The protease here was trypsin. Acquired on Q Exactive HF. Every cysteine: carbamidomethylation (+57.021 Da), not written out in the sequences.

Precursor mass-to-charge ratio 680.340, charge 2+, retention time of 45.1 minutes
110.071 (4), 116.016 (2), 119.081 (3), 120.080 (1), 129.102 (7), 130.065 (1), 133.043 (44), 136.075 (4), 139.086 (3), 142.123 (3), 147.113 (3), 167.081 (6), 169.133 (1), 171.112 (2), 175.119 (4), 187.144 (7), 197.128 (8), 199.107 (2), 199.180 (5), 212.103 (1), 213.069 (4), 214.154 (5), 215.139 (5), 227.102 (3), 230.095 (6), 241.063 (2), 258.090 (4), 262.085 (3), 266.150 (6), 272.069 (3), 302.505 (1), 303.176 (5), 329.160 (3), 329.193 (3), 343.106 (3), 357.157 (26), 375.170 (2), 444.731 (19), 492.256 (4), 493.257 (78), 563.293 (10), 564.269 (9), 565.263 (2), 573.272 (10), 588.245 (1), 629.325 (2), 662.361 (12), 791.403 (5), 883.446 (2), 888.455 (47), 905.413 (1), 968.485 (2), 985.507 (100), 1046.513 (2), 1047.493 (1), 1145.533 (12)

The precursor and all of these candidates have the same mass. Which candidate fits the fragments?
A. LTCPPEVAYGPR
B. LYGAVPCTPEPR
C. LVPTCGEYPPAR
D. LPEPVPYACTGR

The peptide is LTCPPEVAYGPR (A). A count of matched b and y ions gives 14 for A, 1 for B, 1 for C and 1 for D.

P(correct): 0.99
Matched peaks:
ion	m/z
imm C(cam)	133.043
imm Y	136.075
VA internal	171.112
y1	175.119
a2	187.144
b2-H2O	197.128
PE-CO internal	199.107
b2	215.139
PE internal	227.102
CP-CO internal	230.095
CP internal	258.090
TC internal	262.085
y3	329.193
b3-H2O	357.157
b3	375.170
y8++	444.731
y4	492.256
y9++	493.257
y5	563.293
y10-H2O++	564.269
y10++	573.272
y6	662.361
y7	791.403
y8	888.455
y9-NH3	968.485
y9	985.507
y10	1145.533